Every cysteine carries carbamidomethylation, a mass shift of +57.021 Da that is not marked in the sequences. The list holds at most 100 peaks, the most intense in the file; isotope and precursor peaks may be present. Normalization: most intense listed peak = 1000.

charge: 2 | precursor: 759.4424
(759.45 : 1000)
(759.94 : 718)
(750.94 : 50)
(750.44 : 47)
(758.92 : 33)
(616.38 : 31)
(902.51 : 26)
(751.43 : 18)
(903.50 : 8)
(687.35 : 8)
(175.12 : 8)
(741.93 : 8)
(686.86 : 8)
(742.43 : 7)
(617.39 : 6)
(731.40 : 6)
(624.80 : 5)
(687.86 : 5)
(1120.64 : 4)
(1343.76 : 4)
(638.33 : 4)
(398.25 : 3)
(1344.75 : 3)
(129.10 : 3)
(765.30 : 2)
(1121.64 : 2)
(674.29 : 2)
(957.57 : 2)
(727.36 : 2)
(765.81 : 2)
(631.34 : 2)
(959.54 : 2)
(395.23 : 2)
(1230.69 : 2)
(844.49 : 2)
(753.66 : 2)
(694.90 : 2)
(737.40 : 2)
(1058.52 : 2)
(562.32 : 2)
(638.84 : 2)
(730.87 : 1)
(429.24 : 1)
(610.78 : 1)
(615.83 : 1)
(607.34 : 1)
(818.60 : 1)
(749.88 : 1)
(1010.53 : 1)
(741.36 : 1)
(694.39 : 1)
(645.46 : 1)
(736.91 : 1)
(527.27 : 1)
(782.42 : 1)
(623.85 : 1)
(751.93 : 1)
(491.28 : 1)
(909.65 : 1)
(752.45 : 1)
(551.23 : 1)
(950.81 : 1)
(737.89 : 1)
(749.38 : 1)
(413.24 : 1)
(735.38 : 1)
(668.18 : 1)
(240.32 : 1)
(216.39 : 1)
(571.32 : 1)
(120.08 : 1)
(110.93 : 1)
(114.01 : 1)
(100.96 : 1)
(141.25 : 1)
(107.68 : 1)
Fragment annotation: 175.12 y1 +R, 616.38 y6, 731.40 y7 +D, 844.49 y8 +L, 957.57 y9 +I, 1120.64 y10 +Y, 398.25 b3 +QIR, 902.51 b7, 959.54 b8 +G, 1230.69 b11 +ISA, 1343.76 b12 +L, 429.24 y4-NH3, 571.32 b10-H2O++, 607.34 b11-NH3++, 750.44 precursor-H2O++, 750.94 precursor-NH3++, 759.45 precursor++, 617.39 y6 13C, 759.94 precursor++ 13C
Sequence: QIRYILDGISALR - almost certain
Modified residues: none
Formula: C68H116N20O19
Calculated mass: 1516.8726 Da
Mass error: -1.5 ppm
Share of listed intensity explained: 92%
Bond coverage: 8 of 12
Observed mass: 1516.870 Da
Residues whose order the peaks leave open: Q1-R3, I9-A11

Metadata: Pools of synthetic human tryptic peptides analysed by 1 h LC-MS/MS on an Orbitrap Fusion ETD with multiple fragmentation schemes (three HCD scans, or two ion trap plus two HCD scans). Sample details: run type: standard. Spectra were acquired by HCD fragmentation. No biological sample was used; the peptides were synthesised.